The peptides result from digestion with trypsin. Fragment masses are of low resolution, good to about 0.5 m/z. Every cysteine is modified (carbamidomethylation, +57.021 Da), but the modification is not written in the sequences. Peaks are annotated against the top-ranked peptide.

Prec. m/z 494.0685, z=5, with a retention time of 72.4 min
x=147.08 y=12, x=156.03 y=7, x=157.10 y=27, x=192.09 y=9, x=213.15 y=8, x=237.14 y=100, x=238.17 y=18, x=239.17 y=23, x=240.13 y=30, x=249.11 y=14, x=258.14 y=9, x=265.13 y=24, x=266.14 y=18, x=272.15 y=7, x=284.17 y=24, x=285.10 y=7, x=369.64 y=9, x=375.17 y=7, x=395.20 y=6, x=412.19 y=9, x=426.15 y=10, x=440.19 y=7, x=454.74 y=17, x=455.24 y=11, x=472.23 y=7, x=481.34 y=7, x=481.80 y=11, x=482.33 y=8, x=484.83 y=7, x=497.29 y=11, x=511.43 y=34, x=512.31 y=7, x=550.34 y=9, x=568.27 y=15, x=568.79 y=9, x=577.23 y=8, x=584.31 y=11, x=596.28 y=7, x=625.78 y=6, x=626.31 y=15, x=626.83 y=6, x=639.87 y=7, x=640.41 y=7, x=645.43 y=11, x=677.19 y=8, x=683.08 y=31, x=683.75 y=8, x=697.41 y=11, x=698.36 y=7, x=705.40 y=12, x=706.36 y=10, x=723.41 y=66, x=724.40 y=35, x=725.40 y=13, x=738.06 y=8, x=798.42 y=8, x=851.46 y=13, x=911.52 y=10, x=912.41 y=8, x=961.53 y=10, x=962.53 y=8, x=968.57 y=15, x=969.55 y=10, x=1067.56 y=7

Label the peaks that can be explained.
147.08: y1, 157.10: b2, 240.13: b3-H2O, 258.14: b3, 284.17: y2, 395.20: y3-NH3, 412.19: y3, 511.43: y4, 512.31: y4 M+1, 568.27: y10²⁺, 625.78: y11²⁺, 626.31: y5, 683.08: y18³⁺, 705.40: y6-H2O, 723.41: y6, 724.40: y6 M+1, 851.46: y7, 961.53: y8-H2O

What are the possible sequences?
GVTYLLRQEGVDGVQKPDVQHK (99%)